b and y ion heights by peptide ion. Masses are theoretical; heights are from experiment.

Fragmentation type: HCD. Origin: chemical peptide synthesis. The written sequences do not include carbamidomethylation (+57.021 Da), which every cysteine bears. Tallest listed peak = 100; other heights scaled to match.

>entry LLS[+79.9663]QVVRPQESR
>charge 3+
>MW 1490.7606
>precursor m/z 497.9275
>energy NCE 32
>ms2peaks
175.119, 22 y1;
227.175, 34 b2;
262.151, 74 y2;
386.707, 32 y6++;
394.174, 4 b3;
436.241, 88 y7++;
485.775, 100 y8++;
549.804, 88 y9++;
616.305, 33 y5;
633.304, 41 y10++
END

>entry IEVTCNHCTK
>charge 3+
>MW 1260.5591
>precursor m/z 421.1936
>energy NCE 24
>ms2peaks
147.113, 4 y1;
243.134, 28 b2;
248.160, 4 y2;
408.191, 8 y3;
410.165, 13 y6++;
460.689, 59 y7++;
510.223, 100 y8++;
545.250, 5 y4;
574.745, 74 y9++;
659.293, 8 y5;
819.324, 17 y6;
920.371, 19 y7
END

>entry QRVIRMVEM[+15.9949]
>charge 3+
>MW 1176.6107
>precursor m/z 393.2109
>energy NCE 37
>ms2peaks
166.053, 26 y1;
249.163, 2 b4++;
285.167, 7 b2;
327.214, 100 b5++;
384.235, 11 b3;
392.734, 25 b6++;
442.268, 18 b7++;
497.319, 7 b4;
506.790, 8 b8++;
784.461, 2 b6
END

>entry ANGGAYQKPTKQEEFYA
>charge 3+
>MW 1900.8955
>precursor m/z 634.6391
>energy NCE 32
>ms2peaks
186.087, 74 b2;
243.109, 13 b3;
253.118, 100 y2;
300.130, 18 b4;
371.167, 5 b5;
400.187, 6 y3;
534.231, 8 b6;
556.767, 2 y9++;
558.793, 4 b11++;
620.814, 4 y10++;
622.823, 4 b12++;
687.344, 3 b13++;
751.865, 11 b14++;
766.375, 5 y12++;
790.384, 7 b8;
801.894, 2 y13++;
825.400, 15 b15++;
830.404, 5 y14++;
858.915, 19 y15++;
914.425, 3 y7;
915.936, 4 y16++;
1112.526, 16 y9;
1116.580, 10 b11;
1240.621, 5 y10
END

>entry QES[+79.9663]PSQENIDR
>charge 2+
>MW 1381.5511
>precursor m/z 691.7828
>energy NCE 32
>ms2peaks
175.119, 43 y1;
258.108, 17 b2;
290.146, 37 y2;
403.230, 19 y3;
425.107, 15 b3;
479.733, 24 y8++;
517.273, 49 y4;
646.315, 65 y5;
774.374, 54 y6;
861.406, 50 y7;
958.459, 100 y8;
1125.457, 9 y9
END

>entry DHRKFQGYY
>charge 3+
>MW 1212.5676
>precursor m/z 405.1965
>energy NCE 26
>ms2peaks
182.081, 100 y1;
253.093, 26 b2;
345.145, 5 y2;
406.712, 7 b6++;
409.194, 10 b3;
435.222, 22 b7++;
516.754, 76 b8++;
684.358, 3 b5;
812.416, 5 b6;
869.438, 5 b7
END

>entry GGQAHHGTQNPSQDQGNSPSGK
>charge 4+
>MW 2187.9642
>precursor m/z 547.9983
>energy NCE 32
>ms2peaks
115.050, 2 b2;
147.113, 2 y1;
194.613, 3 y4++;
204.134, 7 y2;
238.129, 2 y5++;
243.109, 5 b3;
291.166, 6 y3;
314.146, 1 b4;
330.150, 1 b10+++;
373.670, 2 b8++;
388.219, 33 y4;
391.511, 3 b12+++;
437.699, 16 b9++;
445.204, 1 y9++;
451.205, 2 b5;
472.540, 2 b14+++;
475.251, 17 y5;
494.721, 100 b10++;
534.233, 2 b16+++;
543.247, 10 b11++;
586.763, 18 b12++;
588.264, 4 b6;
589.294, 10 y6;
601.276, 1 y12++;
645.285, 2 b7;
646.315, 53 y7;
650.792, 8 b13++;
708.306, 14 b14++;
746.333, 5 b8;
772.335, 2 b15++;
774.374, 6 y8;
800.846, 2 b16++;
874.391, 6 b9;
889.401, 14 y9;
988.434, 16 b10;
1017.460, 4 y10
END

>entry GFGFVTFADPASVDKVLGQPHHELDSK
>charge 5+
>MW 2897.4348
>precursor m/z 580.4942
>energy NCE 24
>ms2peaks
147.113, 2 y1;
205.097, 19 b2;
234.145, 25 y2;
262.119, 5 b3;
409.187, 7 b4;
481.738, 4 y8++;
496.604, 1 y13+++;
508.255, 11 b5;
567.969, 2 y15+++;
574.278, 7 y10++;
591.298, 12 y5;
596.979, 11 y16+++;
609.303, 9 b6;
620.659, 9 y17+++;
630.820, 4 y11++;
653.009, 100 y18+++;
680.354, 2 y12++;
691.352, 47 y19+++;
715.031, 45 y20+++;
728.357, 3 y6;
744.402, 3 y13++;
756.372, 5 b7;
764.054, 22 y21+++;
797.736, 13 y22+++;
801.915, 3 y14++;
830.759, 2 y23+++;
851.450, 2 y15++;
894.966, 5 y16++;
930.484, 2 y17++;
942.436, 2 b9;
962.469, 2 y8;
979.010, 7 y18++;
1036.524, 2 y19++;
1072.043, 3 y20++
END

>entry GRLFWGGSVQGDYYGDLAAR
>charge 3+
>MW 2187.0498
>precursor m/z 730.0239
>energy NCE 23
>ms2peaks
317.193, 8 y3;
383.198, 8 y7++;
430.277, 8 y4;
431.222, 15 b8++;
474.282, 8 b4;
544.785, 23 b10++;
545.304, 15 y5;
573.296, 8 b11++;
602.326, 100 y6;
614.783, 23 y11++;
630.810, 23 b12++;
660.362, 15 b5;
712.341, 38 b13++;
717.383, 8 b6;
765.389, 77 y7;
774.405, 8 b7;
793.873, 23 b14++;
861.437, 38 b8;
928.452, 23 y8;
960.505, 46 b9;
1043.479, 23 y9;
1088.564, 15 b10;
1100.501, 77 y10;
1228.559, 23 y11;
1260.612, 15 b12
END

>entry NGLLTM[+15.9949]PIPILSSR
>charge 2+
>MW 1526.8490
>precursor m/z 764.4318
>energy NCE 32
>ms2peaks
172.072, 15 b2;
175.119, 7 y1;
262.151, 2 y2;
285.156, 51 b3;
349.183, 5 y3;
398.240, 4 b4;
462.267, 5 y4;
499.287, 3 b5;
515.292, 3 y9++;
565.816, 1 y10++;
575.351, 1 y5;
646.323, 2 b6;
672.404, 36 y6;
785.488, 3 y7;
882.541, 100 y8;
1029.576, 13 y9;
1130.624, 20 y10;
1243.708, 6 y11
END

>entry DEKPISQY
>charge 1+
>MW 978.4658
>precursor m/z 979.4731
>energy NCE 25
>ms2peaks
310.140, 3 y2;
373.172, 3 b3;
397.172, 8 y3;
470.225, 4 b4;
583.309, 25 b5;
607.309, 100 y5;
670.341, 13 b6;
735.404, 15 y6;
798.399, 26 b7;
864.446, 17 y7
END

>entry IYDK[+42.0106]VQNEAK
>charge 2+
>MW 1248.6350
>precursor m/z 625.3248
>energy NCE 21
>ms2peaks
147.113, 6 y1;
218.150, 10 y2;
277.155, 36 b2;
347.193, 5 y3;
392.182, 10 b3;
429.738, 2 y7++;
461.235, 15 y4;
487.251, 18 y8++;
562.287, 17 b4;
568.783, 43 y9++;
589.294, 35 y5;
661.356, 16 b5;
688.362, 30 y6;
789.414, 7 b6;
858.468, 17 y7;
903.457, 3 b7;
973.495, 100 y8;
1032.500, 6 b8;
1103.537, 5 b9;
1136.558, 17 y9
END

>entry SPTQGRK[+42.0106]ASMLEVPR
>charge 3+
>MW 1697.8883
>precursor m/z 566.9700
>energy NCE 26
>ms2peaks
175.119, 1 y1;
185.092, 14 b2;
272.172, 7 y2;
286.140, 4 b3;
307.187, 7 y5++;
371.240, 13 y3;
372.707, 2 y6++;
399.217, 4 b7++;
414.198, 2 b4;
434.735, 22 b8++;
451.742, 1 y8++;
478.251, 17 b9++;
500.283, 36 y4;
543.772, 12 b10++;
600.314, 6 b11++;
613.367, 31 y5;
643.356, 51 y11++;
664.835, 8 b12++;
707.385, 48 y12++;
744.407, 15 y6;
757.909, 100 y13++;
762.896, 2 b14++;
797.426, 2 b7;
806.435, 7 y14++;
831.439, 21 y7;
868.464, 5 b8;
902.476, 5 y8;
955.496, 4 b9;
1086.536, 6 b10
END